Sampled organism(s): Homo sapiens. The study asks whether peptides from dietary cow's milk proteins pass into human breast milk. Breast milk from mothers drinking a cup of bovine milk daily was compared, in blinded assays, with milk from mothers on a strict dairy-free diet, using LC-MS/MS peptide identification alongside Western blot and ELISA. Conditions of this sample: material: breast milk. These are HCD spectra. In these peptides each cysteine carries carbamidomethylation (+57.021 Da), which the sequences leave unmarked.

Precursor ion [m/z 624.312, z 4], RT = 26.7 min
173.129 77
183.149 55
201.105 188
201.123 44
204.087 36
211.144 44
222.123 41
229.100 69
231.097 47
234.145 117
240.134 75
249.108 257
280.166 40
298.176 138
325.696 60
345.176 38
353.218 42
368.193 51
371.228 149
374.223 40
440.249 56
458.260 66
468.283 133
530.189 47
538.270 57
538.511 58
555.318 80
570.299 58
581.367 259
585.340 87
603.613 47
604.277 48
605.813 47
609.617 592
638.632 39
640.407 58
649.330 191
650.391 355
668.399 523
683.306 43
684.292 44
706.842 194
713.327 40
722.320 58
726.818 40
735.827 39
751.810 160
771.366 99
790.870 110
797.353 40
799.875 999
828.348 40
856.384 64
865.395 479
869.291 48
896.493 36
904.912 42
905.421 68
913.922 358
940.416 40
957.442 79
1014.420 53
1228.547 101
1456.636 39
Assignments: 234.145 y2, 585.340 y5, 570.299 y10^2, 605.813 y11^2, 649.330 y12^2, 706.842 y13^2, 771.366 y14^2, 799.875 y15^2, 865.395 y16^2, 913.922 y17^2, 609.617 y17^3, 957.442 y18^2, 638.632 y18^3, 371.228 b3, 468.283 b4, 581.367 b5, 668.399 b6, 896.493 b8, 790.870 y15-H2O^2, 856.384 y16-H2O^2, 904.912 y17-H2O^2, 240.134 b2-H2O, 353.218 b3-H2O, 650.391 b6-H2O, 325.696 b6-H2O^2, 374.223 b7-H2O^2, 640.407 a6, 173.129 internal LS-CO, 183.149 internal IP-CO, 201.105 internal PM-CO, 201.123 internal LS, 211.144 internal IP, 229.100 internal PM, 280.166 internal PLS-H2O, 298.176 internal PLS, 530.189 internal PMGED, 905.421 y17-H2O^2 13C
Peptide: KEIPLSPMGEDSAPRDADTLHSK, confident
Modifications: none
Chemical formula: C105H172N30O38S
Bonds covered: 13 of 22
Protein match: Butyrophilin subfamily 1 member A1 (BTN1A1, Q13410)
Residues: 493-515
Stretches of unproven order: K1-I3, P14-D18, T19-H21, S22-K23